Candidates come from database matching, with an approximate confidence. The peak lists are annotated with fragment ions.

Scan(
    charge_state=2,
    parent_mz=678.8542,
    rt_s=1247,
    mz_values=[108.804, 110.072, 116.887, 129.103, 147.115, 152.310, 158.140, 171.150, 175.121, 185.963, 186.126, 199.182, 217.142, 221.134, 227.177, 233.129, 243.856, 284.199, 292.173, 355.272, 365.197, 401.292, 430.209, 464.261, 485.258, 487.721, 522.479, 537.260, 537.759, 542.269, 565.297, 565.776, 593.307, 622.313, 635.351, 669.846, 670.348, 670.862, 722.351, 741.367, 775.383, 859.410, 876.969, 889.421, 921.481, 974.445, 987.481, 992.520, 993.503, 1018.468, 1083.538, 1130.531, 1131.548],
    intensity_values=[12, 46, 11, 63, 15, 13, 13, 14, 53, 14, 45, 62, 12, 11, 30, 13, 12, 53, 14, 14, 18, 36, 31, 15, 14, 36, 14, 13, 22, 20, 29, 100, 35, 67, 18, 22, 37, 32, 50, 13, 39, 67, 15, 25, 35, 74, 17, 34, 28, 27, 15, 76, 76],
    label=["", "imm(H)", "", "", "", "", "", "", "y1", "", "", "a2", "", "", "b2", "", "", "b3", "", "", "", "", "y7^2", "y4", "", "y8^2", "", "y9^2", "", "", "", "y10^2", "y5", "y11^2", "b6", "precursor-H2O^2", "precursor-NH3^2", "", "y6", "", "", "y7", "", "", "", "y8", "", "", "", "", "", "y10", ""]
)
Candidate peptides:
1. LLGVDHEEFAAR (99%)
Modifications: none
Elemental formula: C60H93N17O19
Precursor error: +7.7 ppm
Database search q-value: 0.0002
Source protein: DUF4115 domain-containing protein (C3Y92_09955, A0A4P6HNC2)
Protein positions: 62-73
Observed mass: 1355.694 Da
Residues the ladder does not order: F9-A11

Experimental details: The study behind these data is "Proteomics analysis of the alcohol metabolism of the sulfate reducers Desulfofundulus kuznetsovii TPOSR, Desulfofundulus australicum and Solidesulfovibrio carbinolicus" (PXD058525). Proteins were cut into peptides with trypsin. The instrument in this experiment was Orbitrap Exploris 480; ions were fragmented by HCD.